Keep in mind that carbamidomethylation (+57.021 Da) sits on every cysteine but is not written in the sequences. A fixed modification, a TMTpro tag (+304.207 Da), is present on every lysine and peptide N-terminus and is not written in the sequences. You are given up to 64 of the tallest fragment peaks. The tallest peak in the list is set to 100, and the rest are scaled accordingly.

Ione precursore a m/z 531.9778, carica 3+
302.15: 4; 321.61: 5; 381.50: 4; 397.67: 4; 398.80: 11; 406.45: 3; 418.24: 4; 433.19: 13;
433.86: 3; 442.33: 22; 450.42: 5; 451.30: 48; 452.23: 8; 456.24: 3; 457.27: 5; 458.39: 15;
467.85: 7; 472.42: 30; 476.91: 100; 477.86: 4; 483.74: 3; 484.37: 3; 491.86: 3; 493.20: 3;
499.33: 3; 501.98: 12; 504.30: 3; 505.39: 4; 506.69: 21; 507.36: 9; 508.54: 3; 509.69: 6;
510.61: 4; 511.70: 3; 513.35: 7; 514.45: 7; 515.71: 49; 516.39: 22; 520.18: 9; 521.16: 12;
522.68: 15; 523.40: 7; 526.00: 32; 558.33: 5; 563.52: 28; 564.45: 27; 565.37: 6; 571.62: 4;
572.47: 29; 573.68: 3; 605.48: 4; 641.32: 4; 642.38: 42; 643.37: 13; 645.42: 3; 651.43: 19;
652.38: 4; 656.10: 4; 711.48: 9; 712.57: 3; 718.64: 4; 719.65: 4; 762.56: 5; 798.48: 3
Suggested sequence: HAEPGFSLK (prob. 99%)
Modified residues: only the fixed ones | Formula: C61[13C]14H118N14[15N]4O19 | Precursor error: -3.5 ppm | Backbone bonds with an ion: 7 of 8 | From protein: Membrane-associated tyrosine- and threonine-specific cdc2-inhibitory kinase (PKMYT1, Q99640) | Residues: 34-42 | Organism: Homo sapiens | Order not fixed by the main ion series: P4-G5
Peaks accounted for: 398.80 is b5²⁺, 442.33 is b1, 451.30 is y1, 452.23 is y1+i, 472.42 is b6²⁺, 476.91 is y6²⁺, 513.35 is b2, 515.71 is b7²⁺, 526.00 is p-H2O³⁺, 563.52 is b8-H2O²⁺, 564.45 is y2, 565.37 is y2+i, 572.47 is b8²⁺, 642.38 is b3, 643.37 is b3+i, 651.43 is y3, 652.38 is y3+i, 798.48 is y4

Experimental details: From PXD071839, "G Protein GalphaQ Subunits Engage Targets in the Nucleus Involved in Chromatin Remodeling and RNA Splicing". Species: Homo sapiens. Proximity labeling screen to identify signaling partners of the G protein alpha subunit Galphaq in HEK293A cells using TurboID fused to wild-type or constitutively active (Q209L) Galphaq, with a plasma membrane-targeted TurboID-CaaX as a non-specific control, each in triplicate. Biotinylated proteins were captured by streptavidin and quantified by TMT10plex multiplexed LC-MS/MS. Recorded for this sample: strain: HEK293A; material: cells; extract: streptavidin pulldown of biotinylated proteins; multiplexed conditions: Galphaq(Q209L)-TurboID, Galphaq(wild type)-TurboID, TurboID-CaaX control. Protein digestion was performed with trypsin. Acquisition: CID on Orbitrap Fusion. MS2 resolution: low (0.5 m/z tolerance).